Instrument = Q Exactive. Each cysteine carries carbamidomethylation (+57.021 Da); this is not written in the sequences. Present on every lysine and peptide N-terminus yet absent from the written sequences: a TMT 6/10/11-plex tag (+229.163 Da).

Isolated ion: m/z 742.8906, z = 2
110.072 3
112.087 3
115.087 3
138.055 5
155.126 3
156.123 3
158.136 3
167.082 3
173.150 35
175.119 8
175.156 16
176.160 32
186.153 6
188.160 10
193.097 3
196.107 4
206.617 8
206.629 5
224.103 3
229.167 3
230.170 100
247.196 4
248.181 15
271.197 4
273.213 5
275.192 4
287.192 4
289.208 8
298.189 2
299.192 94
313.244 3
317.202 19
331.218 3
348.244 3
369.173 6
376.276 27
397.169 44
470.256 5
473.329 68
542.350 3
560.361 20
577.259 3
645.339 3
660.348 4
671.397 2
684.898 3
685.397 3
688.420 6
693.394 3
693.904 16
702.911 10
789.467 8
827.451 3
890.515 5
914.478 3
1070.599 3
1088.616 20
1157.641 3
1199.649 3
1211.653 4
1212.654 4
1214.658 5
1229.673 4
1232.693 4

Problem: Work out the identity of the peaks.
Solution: 230.170 [whole tag], 369.173 [a1], 376.276 [y1], 397.169 [b1], 473.329 [y2], 542.350 [y3-18], 560.361 [y3], 577.259 [b3-18], 671.397 [y4-17], 688.420 [y4], 693.904 [parent-98^2], 789.467 [y5], 827.451 [b6-98], 890.515 [y6], 914.478 [b7-98], 1070.599 [y8-18], 1088.616 [y8]

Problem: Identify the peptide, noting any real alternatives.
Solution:
- S[+79.9663]PTTTQSPK 99%

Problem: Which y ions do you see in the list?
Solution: y1, y2, y3, y4, y5, y6 and y8.

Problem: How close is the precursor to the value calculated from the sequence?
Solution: Error -1.5 ppm vs. calculated m/z 742.8917.

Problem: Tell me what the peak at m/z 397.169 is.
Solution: The ion at m/z 397.169 is b1, corresponding to the first residue (S), charge 1+.

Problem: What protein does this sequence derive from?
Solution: E3 ubiquitin-protein ligase TRIP12 (TRIP12, Q14669), residues 1030 to 1038.